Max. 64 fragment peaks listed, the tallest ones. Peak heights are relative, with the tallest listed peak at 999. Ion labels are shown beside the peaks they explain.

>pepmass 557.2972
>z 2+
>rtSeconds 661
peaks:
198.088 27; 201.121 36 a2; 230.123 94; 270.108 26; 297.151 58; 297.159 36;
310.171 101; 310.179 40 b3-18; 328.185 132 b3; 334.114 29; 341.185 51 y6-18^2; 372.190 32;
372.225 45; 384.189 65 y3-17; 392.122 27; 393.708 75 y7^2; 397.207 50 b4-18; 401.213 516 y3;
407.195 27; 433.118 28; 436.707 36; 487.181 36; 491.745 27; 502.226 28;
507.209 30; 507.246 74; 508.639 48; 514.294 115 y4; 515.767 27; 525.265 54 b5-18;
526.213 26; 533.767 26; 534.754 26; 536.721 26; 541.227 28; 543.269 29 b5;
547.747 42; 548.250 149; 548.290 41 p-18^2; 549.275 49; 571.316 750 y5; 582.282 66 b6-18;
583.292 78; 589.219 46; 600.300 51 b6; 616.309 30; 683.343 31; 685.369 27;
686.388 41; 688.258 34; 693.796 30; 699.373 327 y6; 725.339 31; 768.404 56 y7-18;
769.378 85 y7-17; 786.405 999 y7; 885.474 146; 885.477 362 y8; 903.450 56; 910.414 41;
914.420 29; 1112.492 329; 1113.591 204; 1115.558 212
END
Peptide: EVVSQGLPER
Confidence: 99%
Mods: none; Elemental formula: C47H80N14O17; Calculated monoisotopic mass: 1112.5826 Da; Intensity explained: 60%; Cleavages seen: 6 of 9; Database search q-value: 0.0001; Taxon: Akkermansia muciniphila

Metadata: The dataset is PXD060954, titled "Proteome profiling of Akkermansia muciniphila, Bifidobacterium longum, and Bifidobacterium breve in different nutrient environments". This sample is of Akkermansia muciniphila ATCC BAA-835 origin. Conditions of this sample: strain: ATCC BAA-835; treatment: monoculture; medium: BHI base medium; material: cell pellet; time: 24 h. The protease here was trypsin. Spectra from timsTOF Pro.